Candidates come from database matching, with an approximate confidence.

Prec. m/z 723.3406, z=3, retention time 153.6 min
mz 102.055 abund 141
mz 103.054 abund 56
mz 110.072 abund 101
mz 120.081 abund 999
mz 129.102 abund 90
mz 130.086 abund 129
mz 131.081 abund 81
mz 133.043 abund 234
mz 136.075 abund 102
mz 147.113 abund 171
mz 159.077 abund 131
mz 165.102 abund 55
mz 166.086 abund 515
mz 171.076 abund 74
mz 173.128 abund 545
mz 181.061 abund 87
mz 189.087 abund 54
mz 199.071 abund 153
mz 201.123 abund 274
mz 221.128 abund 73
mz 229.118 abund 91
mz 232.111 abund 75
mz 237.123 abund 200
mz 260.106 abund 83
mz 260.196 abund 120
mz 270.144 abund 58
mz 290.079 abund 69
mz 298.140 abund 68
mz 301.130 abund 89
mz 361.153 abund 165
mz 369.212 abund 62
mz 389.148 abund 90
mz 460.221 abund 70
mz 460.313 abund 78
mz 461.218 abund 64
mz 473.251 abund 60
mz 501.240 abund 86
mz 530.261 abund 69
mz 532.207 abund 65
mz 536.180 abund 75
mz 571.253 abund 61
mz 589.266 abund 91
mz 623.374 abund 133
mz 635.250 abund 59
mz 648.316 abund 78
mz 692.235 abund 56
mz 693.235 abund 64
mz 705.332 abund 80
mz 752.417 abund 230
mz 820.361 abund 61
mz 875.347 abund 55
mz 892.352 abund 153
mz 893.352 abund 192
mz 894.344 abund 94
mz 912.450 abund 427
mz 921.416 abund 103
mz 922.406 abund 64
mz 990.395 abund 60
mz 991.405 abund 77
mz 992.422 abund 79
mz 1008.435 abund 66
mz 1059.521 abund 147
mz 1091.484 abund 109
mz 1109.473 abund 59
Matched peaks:
147.113  y1
260.196  y2
460.313  y4
623.374  y5
752.417  y6
912.450  y7
1059.521  y8
530.261  y8^2+
201.123  b2
501.240  b4
648.316  b5
705.332  b6
820.361  b7
921.416  b8
1008.435  b9
1109.473  b10
129.102  y1-H2O
130.086  y1-NH3
991.405  b9-NH3
1091.484  b10-H2O
173.128  a2
473.251  a4
171.076  TS-H2O internal
189.087  TS internal
290.079  C[Carbamidomethyl]E internal
301.130  YH internal
102.055  imm E
110.072  imm H
120.081  imm F
133.043  imm C(cam)
136.075  imm Y
Plausible peptides:
1) SIYHFGN[Deamidated]TSTFC[Carbamidomethyl]EYTVIK: 99%
Modified residues: deamidation on N7 and carbamidomethylation on C12 | Theoretical neutral mass: 2166.9932 Da | Precursor mass error: +3.1 ppm | Precursor neutral mass: 2167.000 Da | Order taken from the database: S1-I2, Y3-H4, T15-V16

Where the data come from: In terms of species, the sample is from Homo sapiens. The sample: method: Q Exactive, LC-MS/MS. The proteins underwent trypsin digestion. Note that fragmentation was by HCD.